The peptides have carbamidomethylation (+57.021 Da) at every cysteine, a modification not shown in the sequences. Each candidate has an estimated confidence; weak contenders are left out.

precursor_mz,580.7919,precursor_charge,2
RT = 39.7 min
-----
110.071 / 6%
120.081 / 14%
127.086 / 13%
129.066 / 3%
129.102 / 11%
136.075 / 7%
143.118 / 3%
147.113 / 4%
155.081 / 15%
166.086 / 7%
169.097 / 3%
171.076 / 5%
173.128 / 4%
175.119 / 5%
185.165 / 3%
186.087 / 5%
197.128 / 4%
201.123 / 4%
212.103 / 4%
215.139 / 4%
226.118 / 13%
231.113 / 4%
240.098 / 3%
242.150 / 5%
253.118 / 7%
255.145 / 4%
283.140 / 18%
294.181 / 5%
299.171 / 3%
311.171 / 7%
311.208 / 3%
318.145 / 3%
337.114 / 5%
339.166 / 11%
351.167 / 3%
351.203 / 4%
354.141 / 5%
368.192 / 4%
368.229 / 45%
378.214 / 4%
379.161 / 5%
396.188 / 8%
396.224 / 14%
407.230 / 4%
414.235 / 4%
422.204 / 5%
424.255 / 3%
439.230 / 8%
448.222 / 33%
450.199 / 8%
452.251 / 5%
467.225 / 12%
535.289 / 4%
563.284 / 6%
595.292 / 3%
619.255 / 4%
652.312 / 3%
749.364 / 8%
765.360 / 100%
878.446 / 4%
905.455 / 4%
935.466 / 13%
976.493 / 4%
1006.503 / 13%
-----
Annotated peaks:
- 120.081: imm. F
- 127.086: a2
- 129.066: internal AG
- 129.102: y1-H2O
- 147.113: y1
- 155.081: b2
- 169.097: internal PA
- 171.076: internal P[Oxidation]G
- 226.118: b3
- 242.150: internal AGI
- 255.145: a4
- 283.140: b4
- 318.145: y3-NH3
- 368.229: a5
- 378.214: b5-H2O
- 396.224: b5
- 448.222: y4
- 452.251: internal PAGIP[Oxidation]
- 595.292: y5
- 619.255: internal P[Oxidation]GFP[Oxidation]GM
- 652.312: y6
- 765.360: y7
- 878.446: y8
- 935.466: y9
- 1006.503: y10
Candidate: GPAGIP[Oxidation]GFP[Oxidation]GMK 50%; or GPAGIP[Oxidation]GFPGM[Oxidation]K 40%
The peaks do not settle the modification site.
Observed mass: 1159.569 Da

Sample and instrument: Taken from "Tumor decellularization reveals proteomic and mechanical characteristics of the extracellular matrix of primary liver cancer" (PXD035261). Sample source (organism): Homo sapiens. The proteins underwent trypsin digestion. Note that the data were acquired on Orbitrap Fusion Lumos with HCD fragmentation.